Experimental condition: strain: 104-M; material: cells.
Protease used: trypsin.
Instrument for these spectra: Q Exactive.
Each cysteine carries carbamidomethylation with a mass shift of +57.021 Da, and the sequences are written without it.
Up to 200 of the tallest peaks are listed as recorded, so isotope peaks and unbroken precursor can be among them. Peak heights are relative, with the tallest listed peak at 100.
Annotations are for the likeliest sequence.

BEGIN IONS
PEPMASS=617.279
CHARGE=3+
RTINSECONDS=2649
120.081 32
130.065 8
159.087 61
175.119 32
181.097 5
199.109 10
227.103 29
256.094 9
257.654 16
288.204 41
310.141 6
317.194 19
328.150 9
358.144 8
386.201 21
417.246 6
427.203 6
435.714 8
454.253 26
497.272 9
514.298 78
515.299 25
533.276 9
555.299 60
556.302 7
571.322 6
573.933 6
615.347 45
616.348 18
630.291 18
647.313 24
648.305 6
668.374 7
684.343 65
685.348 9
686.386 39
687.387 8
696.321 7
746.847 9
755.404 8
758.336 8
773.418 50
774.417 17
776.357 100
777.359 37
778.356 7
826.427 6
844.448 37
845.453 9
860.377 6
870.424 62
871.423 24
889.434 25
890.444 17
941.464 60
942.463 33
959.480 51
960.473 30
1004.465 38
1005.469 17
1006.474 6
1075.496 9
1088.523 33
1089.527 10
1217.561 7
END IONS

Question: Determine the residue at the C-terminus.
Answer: R (arginine).

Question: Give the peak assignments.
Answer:
ion	m/z
y1	175.119
y3	317.194
y4	454.253
y5	555.299
y6	684.343
y7	870.424
y7^2	435.714
y8	941.464
y9	1088.523
y10	1217.561
y12^2	696.321
y13^2	746.847
b3	358.144
y7-NH3^2	427.203
int. PET-H2O	310.141
int. PET	328.150
Imm-F	120.081
y5 13C	556.302
y6 13C	685.348
y7 13C	871.423
y8 13C	942.463
y9 13C	1089.527

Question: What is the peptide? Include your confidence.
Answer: MPETSSEFAWETHAAR (99%)
Another precursor seems to contribute: KGAEFNEIDASATPELR/3 at m/z 616.64, with y2 288.204, b4 386.201, y3 417.246, y4 514.298, b5 533.276, y5 615.347, b6 647.313, y6 686.386, y7 773.418, b7 776.357, y8 844.448, y9 959.480, b9 1004.465